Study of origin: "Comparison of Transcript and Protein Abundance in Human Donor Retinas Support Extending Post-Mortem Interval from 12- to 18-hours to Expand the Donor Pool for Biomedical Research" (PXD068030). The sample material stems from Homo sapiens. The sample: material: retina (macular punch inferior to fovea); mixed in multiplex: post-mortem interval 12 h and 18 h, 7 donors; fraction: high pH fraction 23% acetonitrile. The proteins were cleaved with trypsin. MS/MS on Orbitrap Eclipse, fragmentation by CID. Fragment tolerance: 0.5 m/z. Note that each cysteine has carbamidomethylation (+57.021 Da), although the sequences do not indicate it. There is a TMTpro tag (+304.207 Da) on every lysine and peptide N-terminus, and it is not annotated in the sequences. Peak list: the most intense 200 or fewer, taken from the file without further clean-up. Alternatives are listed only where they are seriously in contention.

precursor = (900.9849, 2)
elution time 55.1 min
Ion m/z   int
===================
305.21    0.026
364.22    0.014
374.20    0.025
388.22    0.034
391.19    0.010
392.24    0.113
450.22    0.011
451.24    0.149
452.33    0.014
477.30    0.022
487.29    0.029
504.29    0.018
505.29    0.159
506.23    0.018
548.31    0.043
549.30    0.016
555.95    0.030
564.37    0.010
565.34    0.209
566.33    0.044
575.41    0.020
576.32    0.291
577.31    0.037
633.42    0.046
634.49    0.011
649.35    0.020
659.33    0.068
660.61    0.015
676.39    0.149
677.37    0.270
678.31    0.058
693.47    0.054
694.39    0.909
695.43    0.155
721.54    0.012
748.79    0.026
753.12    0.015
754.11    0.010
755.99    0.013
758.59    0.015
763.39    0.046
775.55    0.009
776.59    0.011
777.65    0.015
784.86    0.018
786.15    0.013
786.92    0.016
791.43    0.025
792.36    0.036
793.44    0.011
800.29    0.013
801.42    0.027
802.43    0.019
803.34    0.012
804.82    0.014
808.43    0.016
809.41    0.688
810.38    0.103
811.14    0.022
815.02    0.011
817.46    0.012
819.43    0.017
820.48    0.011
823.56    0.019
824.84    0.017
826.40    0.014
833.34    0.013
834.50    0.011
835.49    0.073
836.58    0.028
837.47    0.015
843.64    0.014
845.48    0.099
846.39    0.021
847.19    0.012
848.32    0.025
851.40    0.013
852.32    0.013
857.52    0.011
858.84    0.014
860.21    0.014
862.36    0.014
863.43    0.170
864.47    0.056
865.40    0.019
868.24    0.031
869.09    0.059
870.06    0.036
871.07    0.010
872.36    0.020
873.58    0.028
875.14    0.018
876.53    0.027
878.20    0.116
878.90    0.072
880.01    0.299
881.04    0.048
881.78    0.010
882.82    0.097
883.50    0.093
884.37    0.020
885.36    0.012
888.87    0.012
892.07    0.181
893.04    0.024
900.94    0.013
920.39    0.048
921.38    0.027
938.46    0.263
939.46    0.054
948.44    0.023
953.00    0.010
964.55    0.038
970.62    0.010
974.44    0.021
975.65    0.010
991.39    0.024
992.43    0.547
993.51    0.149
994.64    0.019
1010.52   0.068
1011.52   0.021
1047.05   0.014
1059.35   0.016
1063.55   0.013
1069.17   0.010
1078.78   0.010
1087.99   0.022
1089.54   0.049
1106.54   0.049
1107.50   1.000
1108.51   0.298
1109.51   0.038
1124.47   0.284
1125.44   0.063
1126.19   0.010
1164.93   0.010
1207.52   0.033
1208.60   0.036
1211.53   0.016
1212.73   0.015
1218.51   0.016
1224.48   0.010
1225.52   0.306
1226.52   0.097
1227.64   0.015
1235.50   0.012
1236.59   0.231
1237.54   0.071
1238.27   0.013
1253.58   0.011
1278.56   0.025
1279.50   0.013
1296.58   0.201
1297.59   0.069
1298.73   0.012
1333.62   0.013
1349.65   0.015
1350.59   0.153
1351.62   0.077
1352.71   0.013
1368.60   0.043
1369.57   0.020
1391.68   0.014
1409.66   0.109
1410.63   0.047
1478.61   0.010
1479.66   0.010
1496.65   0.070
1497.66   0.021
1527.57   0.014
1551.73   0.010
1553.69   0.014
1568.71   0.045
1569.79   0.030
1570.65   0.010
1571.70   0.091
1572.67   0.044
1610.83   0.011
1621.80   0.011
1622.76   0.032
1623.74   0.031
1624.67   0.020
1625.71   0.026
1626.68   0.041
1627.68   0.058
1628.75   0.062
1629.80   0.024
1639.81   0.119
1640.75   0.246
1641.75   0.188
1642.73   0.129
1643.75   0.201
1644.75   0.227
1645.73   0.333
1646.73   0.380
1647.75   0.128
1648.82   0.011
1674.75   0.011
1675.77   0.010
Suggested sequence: SLATWEN[Deamidated]ENK - 98%
Chemical formula: C67[13C]14H127N15[15N]4O26; Theoretical neutral mass: 1799.9551 Da; Precursor mass error: +0.1 ppm; Bond coverage: 9 of 9; Protein: Cellular retinoic acid-binding protein 1 (CRABP1, P29762); Protein positions: 84-93
Explained peaks: y(1) +K 451.24, y(2) +N 565.34, y(3) +E 694.39, y(4) +N[Deamidated] 809.41, y(5) +E 938.46, y(6) +W 1124.47, y(7) +T 1225.52, y(8) +A 1296.58, y(9) +L 1409.66, b(1) +S 392.24, b(2) +L 505.29, b(3) +A 576.32, b(4) +T 677.37, b(5) +W 863.43, b(6) +E 992.43, b(7) +N[Deamidated] 1107.50, b(8) +E 1236.59, b(9) +N 1350.59, y(3)-H2O 676.39, y(4)-H2O 791.43, y(4)-NH3 792.36, y(5)-H2O 920.39, y(6)-H2O 1106.54, y(7)-H2O 1207.52, y(8)-H2O 1278.56, b(2)-H2O 487.29, b(4)-H2O 659.33, b(5)-H2O 845.48, b(6)-H2O 974.44, b(7)-H2O 1089.54, a(2) 477.30, a(4) 649.35, a(5) 835.49, p-H2O++ 892.07, y(1) iso1 452.33, b(2) iso1 506.23, y(2) iso1 566.33, b(3) iso1 577.31, b(4) iso1 678.31, y(3) iso1 695.43, y(4)-NH3 iso1 793.44, y(4) iso1 810.38, b(5)-H2O iso1 846.39, b(5) iso1 864.47, y(5) iso1 939.46, b(6) iso1 993.51, b(7) iso1 1108.51, y(6) iso1 1125.44, y(7) iso1 1226.52, b(8) iso1 1237.54, y(8)-H2O iso1 1279.50, y(8) iso1 1297.59, b(9) iso1 1351.62, y(9) iso1 1410.63